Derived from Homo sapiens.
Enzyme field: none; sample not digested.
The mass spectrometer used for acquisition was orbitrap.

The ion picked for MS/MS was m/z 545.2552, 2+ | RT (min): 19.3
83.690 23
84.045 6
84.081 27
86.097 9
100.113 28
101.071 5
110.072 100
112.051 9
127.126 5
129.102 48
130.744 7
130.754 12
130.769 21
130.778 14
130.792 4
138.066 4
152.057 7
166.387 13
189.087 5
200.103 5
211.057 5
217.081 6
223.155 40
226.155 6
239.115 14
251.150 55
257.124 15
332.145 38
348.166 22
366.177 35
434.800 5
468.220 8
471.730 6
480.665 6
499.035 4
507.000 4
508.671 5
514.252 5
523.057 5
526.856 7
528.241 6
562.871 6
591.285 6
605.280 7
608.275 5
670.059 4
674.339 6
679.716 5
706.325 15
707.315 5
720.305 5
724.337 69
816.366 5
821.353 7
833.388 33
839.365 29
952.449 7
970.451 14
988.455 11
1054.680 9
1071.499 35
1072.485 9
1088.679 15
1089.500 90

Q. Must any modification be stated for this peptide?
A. Nope.

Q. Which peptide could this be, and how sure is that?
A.
#1 HLDPQNQHT (0.99)

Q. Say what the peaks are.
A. 110.072 H immonium, 1089.500 p, 724.337 y6, 251.150 b2, 223.155 a2, 366.177 b3, 833.388 b7, 839.365 y7, 348.166 b3-H2O, 257.124 y2, 706.325 y6-H2O, 239.115 y2-H2O, 970.451 b8, 86.097 L/I immonium, 468.220 int. PQNQ, 821.353 y7-H2O, 952.449 y8, 605.280 int. PQNQH, 591.285 b5, 84.045 Q-NH3 immonium, 816.366 b7-NH3, 707.315 y6-NH3, 101.071 Q immonium

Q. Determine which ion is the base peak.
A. The peak at m/z 110.072 is H immonium: the immonium ion of histidine.

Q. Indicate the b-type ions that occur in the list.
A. b2, b3, b5, b7 and b8.

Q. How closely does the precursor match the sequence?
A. Against the calculated m/z of 545.2572, the error is -3.7 ppm.